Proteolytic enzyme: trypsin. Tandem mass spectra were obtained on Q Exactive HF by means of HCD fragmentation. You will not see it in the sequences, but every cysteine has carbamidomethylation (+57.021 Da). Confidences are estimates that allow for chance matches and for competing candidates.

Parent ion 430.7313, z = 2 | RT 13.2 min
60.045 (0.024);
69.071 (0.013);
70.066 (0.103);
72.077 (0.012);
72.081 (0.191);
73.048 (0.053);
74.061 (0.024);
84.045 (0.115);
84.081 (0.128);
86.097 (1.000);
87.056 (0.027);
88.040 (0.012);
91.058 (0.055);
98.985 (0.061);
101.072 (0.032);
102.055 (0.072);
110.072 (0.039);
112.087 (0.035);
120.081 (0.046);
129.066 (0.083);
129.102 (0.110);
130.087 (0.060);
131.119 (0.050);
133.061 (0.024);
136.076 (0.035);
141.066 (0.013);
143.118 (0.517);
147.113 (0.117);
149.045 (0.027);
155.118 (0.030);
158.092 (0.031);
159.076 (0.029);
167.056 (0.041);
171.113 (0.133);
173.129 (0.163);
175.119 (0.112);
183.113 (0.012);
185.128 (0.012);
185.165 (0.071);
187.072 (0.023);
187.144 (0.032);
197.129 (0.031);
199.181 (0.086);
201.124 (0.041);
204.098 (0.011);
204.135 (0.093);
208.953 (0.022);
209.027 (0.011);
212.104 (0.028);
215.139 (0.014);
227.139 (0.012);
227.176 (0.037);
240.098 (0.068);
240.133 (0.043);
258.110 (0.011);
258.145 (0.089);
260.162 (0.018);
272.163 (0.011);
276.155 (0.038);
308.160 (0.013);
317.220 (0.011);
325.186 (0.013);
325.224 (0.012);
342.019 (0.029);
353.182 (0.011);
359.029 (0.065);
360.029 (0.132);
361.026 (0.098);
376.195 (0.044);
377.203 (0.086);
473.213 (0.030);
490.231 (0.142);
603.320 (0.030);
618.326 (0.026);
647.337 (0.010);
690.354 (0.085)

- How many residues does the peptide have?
  8 residues.

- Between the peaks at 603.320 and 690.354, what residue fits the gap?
  It works out to 87.034, which fits serine (S) (residue mass 87.032).

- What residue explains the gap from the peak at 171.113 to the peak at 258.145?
  It works out to 87.032, which fits serine (S) (residue mass 87.032).

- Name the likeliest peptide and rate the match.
    GLSLNSNR	probable

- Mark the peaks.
  60.045: imm S | 86.097: imm L/I | 87.056: imm N | 112.087: imm R-NH3 | 143.118: a2 | 158.092: y1-NH3 | 171.113: b2 | 173.129: int(LS-CO) | 175.119: y1 | 183.113: int(LS-H2O) | 201.124: int(LS) | 240.133: b3-H2O | 258.145: b3 | 376.195: y3 | 473.213: y4-NH3 | 603.320: y5 | 690.354: y6